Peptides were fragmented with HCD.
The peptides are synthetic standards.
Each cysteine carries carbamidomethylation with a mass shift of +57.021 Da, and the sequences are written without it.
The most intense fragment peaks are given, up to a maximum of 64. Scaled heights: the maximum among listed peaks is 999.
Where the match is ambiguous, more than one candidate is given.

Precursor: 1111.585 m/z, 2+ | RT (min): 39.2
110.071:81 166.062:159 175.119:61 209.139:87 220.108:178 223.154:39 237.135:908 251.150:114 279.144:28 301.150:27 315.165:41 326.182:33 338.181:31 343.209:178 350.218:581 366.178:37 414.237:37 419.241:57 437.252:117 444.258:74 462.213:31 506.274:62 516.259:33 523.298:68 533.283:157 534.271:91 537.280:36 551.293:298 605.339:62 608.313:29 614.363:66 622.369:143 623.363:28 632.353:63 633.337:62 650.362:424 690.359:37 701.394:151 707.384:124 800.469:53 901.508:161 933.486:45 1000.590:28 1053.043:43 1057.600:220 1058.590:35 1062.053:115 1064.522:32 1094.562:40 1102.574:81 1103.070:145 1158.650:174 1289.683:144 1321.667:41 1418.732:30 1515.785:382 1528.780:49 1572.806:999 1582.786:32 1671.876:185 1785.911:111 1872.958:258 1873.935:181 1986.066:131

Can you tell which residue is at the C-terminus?
R (arginine).

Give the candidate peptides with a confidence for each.
VHLSNVGPEMTGVTVSGLTPAR
How sure: 0.99
Close rivals: none

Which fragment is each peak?
* 1572.806 = y(16)
* 237.135 = b(2)
* 350.218 = b(3)
* 650.362 = b(6)
* 1515.785 = y(15)
* 551.293 = b(5)
* 1872.958 = y(19)
* 1057.600 = y(11)
* 1671.876 = y(17)
* 343.209 = y(3)
* 1158.650 = y(12)
* 901.508 = y(9)
* 533.283 = b(5)-H2O
* 701.394 = y(7)
* 1103.070 = precursor-NH3++
* 1289.683 = y(13)
* 622.369 = a(6)
* 707.384 = b(7)
* 437.252 = b(4)
* 1062.053 = y(21)++
* 251.150 = int(HL)
* 1785.911 = y(18)
* 534.271 = b(5)-NH3
* 209.139 = a(2)
* 110.071 = imm H
* 1102.574 = precursor-H2O++
* 444.258 = y(4)
* 523.298 = a(5)
* 614.363 = y(6)
* 632.353 = b(6)-H2O
* 633.337 = b(6)-NH3
* 175.119 = y(1)
* 419.241 = b(4)-H2O
* 800.469 = y(8)
* 933.486 = b(9)
* 1053.043 = y(21)-H2O++
* 1321.667 = b(13)
* 315.165 = int(LSN)
* 223.154 = int(HL-CO)
* 414.237 = int(LSNV)
* 690.359 = b(7)-NH3
* 326.182 = y(3)-NH3
* 1064.522 = b(10)
* 338.181 = int(HLS)
* 1418.732 = y(14)
* 1000.590 = y(10)
* 301.150 = int(SNV)

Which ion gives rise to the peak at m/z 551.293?
The peak at m/z 551.293 comes from b(5), that is, the first 5 residues (VHLSN), charge 1+.

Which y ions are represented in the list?
y1, y3, y4, y6, y7, y8, y9, y10, y11, y12, y13, y14, y15, y16, y17, y18, y19 and y21.